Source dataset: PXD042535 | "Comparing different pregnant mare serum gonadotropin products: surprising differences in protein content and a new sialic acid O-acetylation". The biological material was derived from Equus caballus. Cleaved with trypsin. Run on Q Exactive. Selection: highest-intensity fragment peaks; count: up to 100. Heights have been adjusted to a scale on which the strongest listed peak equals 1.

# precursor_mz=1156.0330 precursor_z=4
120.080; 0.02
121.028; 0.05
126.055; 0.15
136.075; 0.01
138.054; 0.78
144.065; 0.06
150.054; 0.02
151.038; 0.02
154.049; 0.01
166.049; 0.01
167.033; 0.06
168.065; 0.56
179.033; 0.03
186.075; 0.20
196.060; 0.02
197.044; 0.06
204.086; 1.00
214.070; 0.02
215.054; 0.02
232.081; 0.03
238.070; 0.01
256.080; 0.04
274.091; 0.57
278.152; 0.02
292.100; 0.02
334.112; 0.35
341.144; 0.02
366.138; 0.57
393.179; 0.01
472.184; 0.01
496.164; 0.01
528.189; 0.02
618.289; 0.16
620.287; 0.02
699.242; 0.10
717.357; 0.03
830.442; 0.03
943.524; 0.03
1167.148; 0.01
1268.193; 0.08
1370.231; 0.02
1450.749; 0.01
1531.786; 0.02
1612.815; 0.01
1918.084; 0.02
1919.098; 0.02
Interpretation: VGQLQLSHNLSLVILVPQDMK plus an N-glycan near 2288 Da; its composition is open, taking the precursor as the M+1 isotope peak
Certainty: strong, 90%
Fragment assignments:
204.086 HexNAc oxonium
138.054 HexNAc fragment oxonium
274.091 NeuAc-H2O oxonium
366.138 HexHexNAc oxonium
168.065 HexNAc-2H2O oxonium
186.075 HexNAc-H2O oxonium
618.289 y5
1268.193 Y1++
144.065 HexNAc fragment oxonium
717.357 y6
830.442 y7
943.524 y8
528.189 Hex2HexNAc oxonium
341.144 internal-PQD
292.100 NeuAc oxonium
1531.786 Y4++
278.152 y2
1450.749 Y3++
1612.815 Y5++
472.184 internal-PQDM
393.179 y3